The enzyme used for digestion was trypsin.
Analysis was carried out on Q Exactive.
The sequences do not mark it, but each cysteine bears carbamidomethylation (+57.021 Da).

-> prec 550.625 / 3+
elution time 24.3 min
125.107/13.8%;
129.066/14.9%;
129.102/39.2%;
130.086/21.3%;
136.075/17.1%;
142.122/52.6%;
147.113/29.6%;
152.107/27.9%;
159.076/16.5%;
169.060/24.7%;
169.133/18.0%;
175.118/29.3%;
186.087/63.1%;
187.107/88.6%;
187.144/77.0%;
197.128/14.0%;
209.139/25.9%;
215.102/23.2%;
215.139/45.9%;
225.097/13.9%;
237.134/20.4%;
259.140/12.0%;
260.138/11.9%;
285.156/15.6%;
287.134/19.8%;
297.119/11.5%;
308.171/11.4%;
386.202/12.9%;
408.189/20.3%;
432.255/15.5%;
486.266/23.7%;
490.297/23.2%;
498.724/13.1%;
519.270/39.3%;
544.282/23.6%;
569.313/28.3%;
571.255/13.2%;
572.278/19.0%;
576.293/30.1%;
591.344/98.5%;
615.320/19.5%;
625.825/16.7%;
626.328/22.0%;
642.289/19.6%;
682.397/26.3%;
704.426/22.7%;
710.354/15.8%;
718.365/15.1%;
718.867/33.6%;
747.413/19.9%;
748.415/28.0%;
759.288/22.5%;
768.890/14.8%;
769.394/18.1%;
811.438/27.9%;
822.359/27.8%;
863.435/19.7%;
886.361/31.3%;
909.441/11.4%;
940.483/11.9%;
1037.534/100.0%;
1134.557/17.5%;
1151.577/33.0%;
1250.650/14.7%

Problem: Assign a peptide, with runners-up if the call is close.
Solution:
- LTGQVNPEELHREK: 99%

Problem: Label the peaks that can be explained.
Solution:
129.102	y1-H2O
130.086	y1-NH3
147.113	y1
187.144	a2
197.128	b2-H2O
215.139	b2
285.156	int(GQV)
287.134	int(TGQ)
386.202	int(TGQV)
432.255	y3
519.270	y8++
569.313	y4
576.293	y9++
625.825	y10++
626.328	y10++ isotope
682.397	y5
718.365	y12++
768.890	y13++
769.394	y13++ isotope
811.438	y6
940.483	y7
1037.534	y8
1134.557	y9-NH3
1151.577	y9
1250.650	y10

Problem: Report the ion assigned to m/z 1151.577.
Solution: It is y9 at m/z 1151.577: the last 9 residues (NPEELHREK), charge 1+.

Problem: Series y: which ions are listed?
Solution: y1, y3, y4, y5, y6, y7, y8, y9, y10, y12 and y13.

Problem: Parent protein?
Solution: Biliverdin reductase A (blvra, A0A671UCA6), residues 257 to 270.

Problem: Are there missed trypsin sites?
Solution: 1 left uncut: after R12.